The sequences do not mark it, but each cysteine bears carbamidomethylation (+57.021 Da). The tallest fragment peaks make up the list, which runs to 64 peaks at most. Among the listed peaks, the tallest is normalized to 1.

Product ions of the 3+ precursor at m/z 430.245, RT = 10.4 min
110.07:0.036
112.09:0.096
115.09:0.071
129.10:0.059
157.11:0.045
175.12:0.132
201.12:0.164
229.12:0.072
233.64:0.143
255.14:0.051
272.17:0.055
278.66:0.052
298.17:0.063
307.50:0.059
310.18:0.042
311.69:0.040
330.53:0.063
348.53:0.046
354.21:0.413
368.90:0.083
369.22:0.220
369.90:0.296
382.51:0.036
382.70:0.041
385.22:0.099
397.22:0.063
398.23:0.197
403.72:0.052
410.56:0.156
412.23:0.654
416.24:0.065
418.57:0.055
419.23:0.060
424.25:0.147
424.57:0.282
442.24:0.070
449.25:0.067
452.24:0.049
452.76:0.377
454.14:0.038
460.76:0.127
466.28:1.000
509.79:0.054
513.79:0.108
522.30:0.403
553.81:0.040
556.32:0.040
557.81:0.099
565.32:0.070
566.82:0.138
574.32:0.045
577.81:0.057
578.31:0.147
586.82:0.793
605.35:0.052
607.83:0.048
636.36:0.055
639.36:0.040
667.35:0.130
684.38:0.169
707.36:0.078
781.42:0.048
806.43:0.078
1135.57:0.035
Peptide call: VERGPQRPPPR [0.99]
Calculated monoisotopic mass: 1287.7160 Da
Matched intensity: 69%
Cleavages seen: 9 of 10
Assigned peaks:
y1: 175.12
y2: 272.17
y3: 369.22
y4: 466.28
y4++: 233.64
y5++: 311.69
y7++: 424.25
y8++: 452.76
y9+++: 354.21
y10+++: 397.22
b2: 229.12
b3: 385.22
b4: 442.24
b6: 667.35
b7++: 412.23
b8++: 460.76
b10++: 557.81
y1-H2O: 157.11
y2-NH3: 255.14
y4-NH3: 449.25
y5-NH3: 605.35
y9-NH3++: 522.30
y10-NH3++: 586.82
b7-NH3: 806.43
b7-NH3++: 403.72
b8-NH3++: 452.24
a2: 201.12
a6: 639.36
precursor-NH3+++: 424.57
immonium R-NH3: 112.09

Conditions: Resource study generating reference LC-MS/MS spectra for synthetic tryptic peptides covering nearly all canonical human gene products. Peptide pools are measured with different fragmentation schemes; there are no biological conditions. Sample conditions: run type: standard. Ion dissociation was performed by HCD. Sample: chemically synthesised peptides.